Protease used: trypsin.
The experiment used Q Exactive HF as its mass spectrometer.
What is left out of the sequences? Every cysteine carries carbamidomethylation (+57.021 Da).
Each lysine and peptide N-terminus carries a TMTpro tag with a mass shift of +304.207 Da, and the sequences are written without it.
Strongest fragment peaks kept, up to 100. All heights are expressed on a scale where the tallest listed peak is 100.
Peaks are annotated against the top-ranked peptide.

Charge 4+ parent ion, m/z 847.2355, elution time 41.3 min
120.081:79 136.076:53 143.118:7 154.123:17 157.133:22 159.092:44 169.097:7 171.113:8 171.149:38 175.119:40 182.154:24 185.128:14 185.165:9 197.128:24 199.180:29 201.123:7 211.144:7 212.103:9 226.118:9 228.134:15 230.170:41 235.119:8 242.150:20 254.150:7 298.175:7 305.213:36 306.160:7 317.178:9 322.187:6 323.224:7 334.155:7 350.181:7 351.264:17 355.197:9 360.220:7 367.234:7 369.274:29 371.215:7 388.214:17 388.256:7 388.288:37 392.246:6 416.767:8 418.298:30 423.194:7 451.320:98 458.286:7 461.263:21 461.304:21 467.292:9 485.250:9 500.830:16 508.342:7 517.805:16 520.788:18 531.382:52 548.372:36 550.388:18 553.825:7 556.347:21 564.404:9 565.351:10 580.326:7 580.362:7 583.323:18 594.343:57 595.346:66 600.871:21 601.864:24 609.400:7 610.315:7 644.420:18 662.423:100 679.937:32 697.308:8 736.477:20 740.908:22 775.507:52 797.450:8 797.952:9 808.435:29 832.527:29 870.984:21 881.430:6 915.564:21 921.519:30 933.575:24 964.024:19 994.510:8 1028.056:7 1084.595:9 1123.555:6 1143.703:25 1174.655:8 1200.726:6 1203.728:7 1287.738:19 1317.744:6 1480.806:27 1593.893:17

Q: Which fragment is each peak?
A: 175.119 -> y1 +R | 322.187 -> y2 +F | 485.250 -> y3 +Y | 601.864 -> y7++ | 1317.744 -> y8 +D | 1480.806 -> y9 +Y | 740.908 -> y9++ | 1593.893 -> y10 +I | 797.450 -> y10++ | 870.984 -> y11++ +F | 964.024 -> y12++ +W | 1028.056 -> y13++ +Q | 1084.595 -> y14++ +L | 418.298 -> b1 +I | 531.382 -> b2 +I | 662.423 -> b3 +M | 775.507 -> b4 +I | 832.527 -> b5 +G | 933.575 -> b6 +T | 915.564 -> b6-H2O | 1200.726 -> b9-H2O | 120.081 -> Imm-F | 136.076 -> Imm-Y | 159.092 -> Imm-W | 305.213 -> whole tag | 797.952 -> y10++ M+1

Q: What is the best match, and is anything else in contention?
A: IIMIGTLTALQWFIYDSVKVYFR
Certainty: 0.99
Also possible: n/a

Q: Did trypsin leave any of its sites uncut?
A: Missed sites: 1, after K19.

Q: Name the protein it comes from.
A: Solute carrier family 25 member 3 (Slc25a3, Q8VEM8), residues 314 to 336.